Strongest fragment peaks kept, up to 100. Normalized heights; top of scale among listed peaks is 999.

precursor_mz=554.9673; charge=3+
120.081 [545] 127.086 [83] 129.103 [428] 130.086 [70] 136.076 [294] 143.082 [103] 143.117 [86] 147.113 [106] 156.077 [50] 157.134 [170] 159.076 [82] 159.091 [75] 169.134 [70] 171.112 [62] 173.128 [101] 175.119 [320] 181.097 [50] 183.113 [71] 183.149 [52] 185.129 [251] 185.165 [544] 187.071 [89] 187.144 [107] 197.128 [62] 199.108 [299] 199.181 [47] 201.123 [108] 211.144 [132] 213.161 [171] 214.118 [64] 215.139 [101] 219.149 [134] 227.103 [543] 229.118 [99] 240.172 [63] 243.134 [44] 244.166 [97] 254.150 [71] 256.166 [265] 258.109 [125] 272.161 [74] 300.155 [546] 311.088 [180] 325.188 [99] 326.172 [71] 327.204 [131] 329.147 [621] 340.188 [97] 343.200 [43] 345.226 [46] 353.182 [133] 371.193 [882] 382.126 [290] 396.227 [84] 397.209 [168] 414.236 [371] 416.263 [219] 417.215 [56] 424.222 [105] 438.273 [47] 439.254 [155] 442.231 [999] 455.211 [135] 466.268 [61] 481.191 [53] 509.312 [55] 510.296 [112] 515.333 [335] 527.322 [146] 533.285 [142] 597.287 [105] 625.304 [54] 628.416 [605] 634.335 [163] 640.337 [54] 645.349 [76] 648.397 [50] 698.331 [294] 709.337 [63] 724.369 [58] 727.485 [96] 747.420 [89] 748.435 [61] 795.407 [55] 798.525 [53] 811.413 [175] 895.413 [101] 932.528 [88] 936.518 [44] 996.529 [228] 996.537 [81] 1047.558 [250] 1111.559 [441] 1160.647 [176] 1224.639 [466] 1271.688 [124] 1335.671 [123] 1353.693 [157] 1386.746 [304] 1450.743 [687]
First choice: VLPELN[Deamidated]GKLTGM[Oxidation]AFR
Match probability: 0.99
Also possible: none
PTMs: deamidation on N6 and oxidation on M12 | Precursor error: -0.6 ppm | Precursor neutral mass: 1661.880 Da | Residues the ladder does not order: V1-L2, G7-K8, G11-F14
What each peak is: 1450.74: y13 | 120.08: immonium F | 185.17: a2 | 1224.64: y11 | 1111.56: y10 | 414.24: int LN[Deamidated]GK | 175.12: y1 | 1386.75: y13-64 | 698.33: y6 | 1047.56: y10-64 | 996.53: y9 | 1160.65: y11-64 | 811.41: y7 | 213.16: b2 | 397.21: y7-18(2+) | 634.34: y6-64 | 1353.69: y12 | 439.25: b4 | 533.29: y5-64 | 455.21: int PELN[Deamidated] | 1335.67: y12-18 | 597.29: y5 | 340.19: int LPE | 747.42: y7-64 | 932.53: y9-64 | 272.16: int LTG | 254.15: int LTG-18

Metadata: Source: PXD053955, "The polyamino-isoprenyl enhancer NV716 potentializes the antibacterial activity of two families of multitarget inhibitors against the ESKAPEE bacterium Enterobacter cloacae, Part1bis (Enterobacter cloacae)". Sample origin: Enterobacter cloacae. Sample details: strain: ATCC 23355; material: cell lysate; extract: streptavidin enrichment of click-labelled proteins. Proteolysis: trypsin. The spectra were recorded on Q Exactive Plus. Multiply charged fragments may be listed at their singly charged m/z, since the data were charge-deconvoluted.